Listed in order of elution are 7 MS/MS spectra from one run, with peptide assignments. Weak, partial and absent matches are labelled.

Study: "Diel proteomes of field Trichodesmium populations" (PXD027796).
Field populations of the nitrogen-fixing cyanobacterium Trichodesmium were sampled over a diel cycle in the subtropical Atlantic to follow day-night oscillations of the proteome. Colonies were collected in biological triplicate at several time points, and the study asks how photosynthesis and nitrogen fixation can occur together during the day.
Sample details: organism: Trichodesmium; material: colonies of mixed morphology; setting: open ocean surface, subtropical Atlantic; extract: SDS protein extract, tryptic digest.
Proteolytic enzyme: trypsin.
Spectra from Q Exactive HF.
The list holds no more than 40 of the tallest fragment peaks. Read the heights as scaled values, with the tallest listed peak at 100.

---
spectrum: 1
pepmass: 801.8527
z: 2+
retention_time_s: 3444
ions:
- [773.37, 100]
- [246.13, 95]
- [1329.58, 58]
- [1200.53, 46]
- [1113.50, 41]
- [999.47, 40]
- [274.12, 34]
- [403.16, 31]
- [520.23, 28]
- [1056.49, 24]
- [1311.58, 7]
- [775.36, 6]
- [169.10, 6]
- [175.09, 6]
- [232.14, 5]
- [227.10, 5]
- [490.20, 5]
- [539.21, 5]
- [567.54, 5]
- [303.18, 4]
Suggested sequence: C(+71.04)VESGGPEPGVGC(+57.02)AGR, 75%
Measured neutral mass: 1601.691 Da
Annotation: 232.14 -> y2+; 303.18 -> y3+; 520.23 -> y5+; 773.37 -> y8+; 999.47 -> y10+; 1056.49 -> y11+; 1113.50 -> y12+; 1200.53 -> y13+; 1329.58 -> y14+; 274.12 -> b2+; 403.16 -> b3+; 490.20 -> b4+; 1311.58 -> y14-H2O+; 246.13 -> a2+; 227.10 -> int PE

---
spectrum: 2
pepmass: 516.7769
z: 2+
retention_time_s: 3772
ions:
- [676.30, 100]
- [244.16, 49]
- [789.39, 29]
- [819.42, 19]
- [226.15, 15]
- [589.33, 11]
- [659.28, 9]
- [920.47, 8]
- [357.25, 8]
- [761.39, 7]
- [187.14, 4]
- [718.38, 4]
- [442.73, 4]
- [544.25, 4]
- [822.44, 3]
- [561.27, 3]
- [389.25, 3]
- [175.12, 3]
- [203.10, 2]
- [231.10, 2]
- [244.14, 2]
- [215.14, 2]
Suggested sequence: RFQQ(+0.98)DLPK, 40% or RFQ(+0.98)QDLPK, 35%
Measured neutral mass: 1031.539 Da
Annotation (top candidate): 244.16 -> y2+; 357.25 -> y3+; 561.27 -> b4+; 676.30 -> b5+; 789.39 -> b6+; 226.15 -> y2-H2O+; 544.25 -> b4-NH3+; 659.28 -> b5-NH3+; 761.39 -> a6+

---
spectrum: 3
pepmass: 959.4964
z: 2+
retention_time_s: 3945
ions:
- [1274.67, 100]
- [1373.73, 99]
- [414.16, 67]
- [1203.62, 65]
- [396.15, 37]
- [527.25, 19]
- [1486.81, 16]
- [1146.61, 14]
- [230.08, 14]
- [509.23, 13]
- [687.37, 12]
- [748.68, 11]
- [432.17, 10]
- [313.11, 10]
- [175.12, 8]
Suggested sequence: no confident match
Measured neutral mass: 1916.978 Da

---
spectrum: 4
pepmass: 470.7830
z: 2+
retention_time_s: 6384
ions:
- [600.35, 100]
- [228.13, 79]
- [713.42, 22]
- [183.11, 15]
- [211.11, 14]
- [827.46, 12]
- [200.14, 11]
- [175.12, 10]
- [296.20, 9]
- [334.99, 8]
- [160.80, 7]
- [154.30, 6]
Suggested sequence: LNLQPLSR, 30% or LNLPNTVR(+14.02), 25%
Measured neutral mass: 939.551 Da
Annotation (top candidate): 175.12 -> y1+; 600.35 -> y5+; 228.13 -> b2+; 211.11 -> b2-NH3+; 200.14 -> a2+

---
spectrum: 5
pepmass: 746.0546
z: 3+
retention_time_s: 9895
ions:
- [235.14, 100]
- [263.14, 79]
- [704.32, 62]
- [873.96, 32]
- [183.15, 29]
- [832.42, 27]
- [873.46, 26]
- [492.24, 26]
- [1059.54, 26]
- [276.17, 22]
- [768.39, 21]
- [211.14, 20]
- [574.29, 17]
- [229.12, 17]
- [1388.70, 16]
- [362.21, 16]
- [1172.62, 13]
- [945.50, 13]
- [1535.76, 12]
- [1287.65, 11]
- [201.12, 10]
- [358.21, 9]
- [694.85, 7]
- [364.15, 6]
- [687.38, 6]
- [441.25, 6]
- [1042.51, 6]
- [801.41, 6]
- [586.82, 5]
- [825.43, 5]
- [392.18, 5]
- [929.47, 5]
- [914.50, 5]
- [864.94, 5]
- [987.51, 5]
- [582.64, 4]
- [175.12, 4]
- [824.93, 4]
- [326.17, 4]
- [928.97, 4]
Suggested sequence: AHAVQNALEEARTLLEQADR as its M+1 isotope, 85%
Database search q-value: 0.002 | Measured neutral mass: 2235.142 Da (M+1 peak)
Annotation: 175.12 -> y1+; 945.50 -> y8+; 1172.62 -> y10+; 586.82 -> y10++; 864.94 -> y15++; 928.97 -> y16++; 873.96 -> b16++; 929.47 -> b17-NH3++

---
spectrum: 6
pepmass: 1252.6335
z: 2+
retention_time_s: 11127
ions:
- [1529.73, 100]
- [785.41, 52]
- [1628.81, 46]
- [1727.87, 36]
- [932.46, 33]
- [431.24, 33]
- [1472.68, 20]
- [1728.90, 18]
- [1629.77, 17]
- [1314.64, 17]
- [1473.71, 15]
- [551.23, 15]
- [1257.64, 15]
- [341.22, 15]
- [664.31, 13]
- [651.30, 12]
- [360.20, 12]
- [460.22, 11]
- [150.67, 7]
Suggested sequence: LINYC(+57.02)LVVGGTGPLDEW(+15.99)GIAGQR, 35%
Measured neutral mass: 2503.252 Da
Annotation: 360.20 -> y3+; 431.24 -> y4+; 932.46 -> y8+; 1314.64 -> y12+; 1529.73 -> y15+; 1628.81 -> y16+; 1727.87 -> y17+; 341.22 -> b3+; 664.31 -> b5+; 551.23 -> int INYC(+57.02)

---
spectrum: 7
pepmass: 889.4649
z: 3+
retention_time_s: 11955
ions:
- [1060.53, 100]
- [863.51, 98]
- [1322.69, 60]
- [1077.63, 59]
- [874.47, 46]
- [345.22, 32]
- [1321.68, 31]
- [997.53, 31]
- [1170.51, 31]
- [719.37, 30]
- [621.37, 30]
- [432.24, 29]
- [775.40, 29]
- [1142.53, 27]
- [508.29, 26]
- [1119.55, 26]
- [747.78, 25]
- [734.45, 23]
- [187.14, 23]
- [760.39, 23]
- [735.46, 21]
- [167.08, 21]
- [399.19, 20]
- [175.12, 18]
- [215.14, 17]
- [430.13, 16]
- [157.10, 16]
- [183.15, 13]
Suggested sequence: RFQPVM(+15.99)VGEPSVDETIEILYGLR as its M+2 isotope, 80% or RFQP(+15.99)VMVGEPSVDETIEILYGLR as its M+2 isotope, 15%
Measured neutral mass: 2665.373 Da (M+2 peak)
Annotation (top candidate): 175.12 -> y1+; 345.22 -> y3+; 508.29 -> y4+; 621.37 -> y5+; 734.45 -> y6+; 863.51 -> y7+; 1077.63 -> y9+; 1321.68 -> y11+; 432.24 -> b3+; 775.40 -> b6+; 874.47 -> b7+; 1060.53 -> b9+; 157.10 -> int VG; 187.14 -> int TI-CO; 215.14 -> int TI; 399.19 -> int PSVD; 1322.69 -> y11+ 13C